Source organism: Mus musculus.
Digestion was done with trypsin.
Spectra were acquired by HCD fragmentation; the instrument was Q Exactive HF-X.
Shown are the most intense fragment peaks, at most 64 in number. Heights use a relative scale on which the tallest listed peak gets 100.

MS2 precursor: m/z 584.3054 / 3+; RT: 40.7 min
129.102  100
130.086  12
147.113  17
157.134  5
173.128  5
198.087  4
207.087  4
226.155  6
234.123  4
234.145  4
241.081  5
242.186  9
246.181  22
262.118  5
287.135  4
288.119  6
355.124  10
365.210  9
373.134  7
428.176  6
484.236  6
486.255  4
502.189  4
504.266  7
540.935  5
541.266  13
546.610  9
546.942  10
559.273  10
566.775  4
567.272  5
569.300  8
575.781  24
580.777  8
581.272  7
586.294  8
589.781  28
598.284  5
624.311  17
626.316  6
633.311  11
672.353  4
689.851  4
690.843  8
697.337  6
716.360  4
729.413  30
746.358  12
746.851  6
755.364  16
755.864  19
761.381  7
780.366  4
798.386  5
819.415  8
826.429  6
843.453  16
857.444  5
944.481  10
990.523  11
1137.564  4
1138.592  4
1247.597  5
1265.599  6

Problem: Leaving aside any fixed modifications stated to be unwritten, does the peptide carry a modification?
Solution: No, nothing to report.

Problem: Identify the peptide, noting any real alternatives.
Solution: LKEENFFNPKEEVK
Match probability: 99%
Alternatives: none close

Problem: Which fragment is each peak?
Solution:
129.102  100 y1-H2O
130.086  12 y1-NH3
147.113  17 y1
157.134  5 unassigned
173.128  5 unassigned
198.087  4 unassigned
207.087  4 unassigned
226.155  6 unassigned
234.123  4 unassigned
234.145  4 unassigned
241.081  5 unassigned
242.186  9 b2
246.181  22 y2
262.118  5 unassigned
287.135  4 unassigned
288.119  6 unassigned
355.124  10 int(EEN-H2O)
365.210  9 y6^2
373.134  7 int(EEN)
428.176  6 unassigned
484.236  6 int(PKEE)
486.255  4 y4-H2O
502.189  4 unassigned
504.266  7 y4
540.935  5 unassigned
541.266  13 unassigned
546.610  9 y13^3
546.942  10 y13^3 13C
559.273  10 unassigned
566.775  4 unassigned
567.272  5 unassigned
569.300  8 y9^2
575.781  24 unassigned
580.777  8 unassigned
581.272  7 unassigned
586.294  8 unassigned
589.781  28 unassigned
598.284  5 unassigned
624.311  17 unassigned
626.316  6 y10^2
633.311  11 unassigned
672.353  4 unassigned
689.851  4 unassigned
690.843  8 y11^2
697.337  6 unassigned
716.360  4 unassigned
729.413  30 y6
746.358  12 y12-H2O^2
746.851  6 y12-NH3^2
755.364  16 y12^2
755.864  19 y12^2 13C
761.381  7 b6
780.366  4 unassigned
798.386  5 unassigned
819.415  8 y13^2
826.429  6 y7-NH3
843.453  16 y7
857.444  5 unassigned
944.481  10 unassigned
990.523  11 y8
1137.564  4 unassigned
1138.592  4 unassigned
1247.597  5 unassigned
1265.599  6 unassigned
Apparently also in the isolation window: LSASEALGSAALPSHSSAISQHSK [z=4] - y2 234.145, b6 559.273, y5 586.294, b7 672.353, y8 857.444, y9 944.481